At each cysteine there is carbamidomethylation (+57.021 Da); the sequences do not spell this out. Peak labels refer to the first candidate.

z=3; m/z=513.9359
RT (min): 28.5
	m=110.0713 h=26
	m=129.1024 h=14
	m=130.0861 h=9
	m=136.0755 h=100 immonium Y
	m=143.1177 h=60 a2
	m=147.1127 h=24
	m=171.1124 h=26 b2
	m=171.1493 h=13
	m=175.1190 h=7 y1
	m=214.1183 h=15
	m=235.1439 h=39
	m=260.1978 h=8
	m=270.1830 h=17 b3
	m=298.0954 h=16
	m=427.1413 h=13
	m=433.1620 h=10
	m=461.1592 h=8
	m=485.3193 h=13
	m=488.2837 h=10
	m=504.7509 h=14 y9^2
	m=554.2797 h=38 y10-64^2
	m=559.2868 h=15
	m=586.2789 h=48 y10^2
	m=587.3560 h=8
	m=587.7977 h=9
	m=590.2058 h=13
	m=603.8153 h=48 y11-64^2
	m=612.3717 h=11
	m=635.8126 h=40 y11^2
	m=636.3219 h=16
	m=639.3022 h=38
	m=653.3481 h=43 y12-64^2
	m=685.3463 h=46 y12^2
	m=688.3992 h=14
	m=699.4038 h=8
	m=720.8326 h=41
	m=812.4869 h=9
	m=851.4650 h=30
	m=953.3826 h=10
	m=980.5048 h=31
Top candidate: GIVVYTGDRTVM(ox)GR (good)
Mods: oxidation on M12; Formula: C65H110N20O21S; Theoretical neutral mass: 1538.7875 Da; Mass error: -1.1 ppm; Backbone bonds with an ion: 5 of 13; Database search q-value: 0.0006; Neutral mass: 1538.786 Da

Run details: Organisms in this study: Homo sapiens and Mus musculus. Conditions of this sample: strain: C57BL/6; material: cerebellum; genotype: wild type; extract: whole tissue lysate (8 M urea); method: Orbitrap Exploris 480. Enzyme: trypsin. Acquired with HCD fragmentation.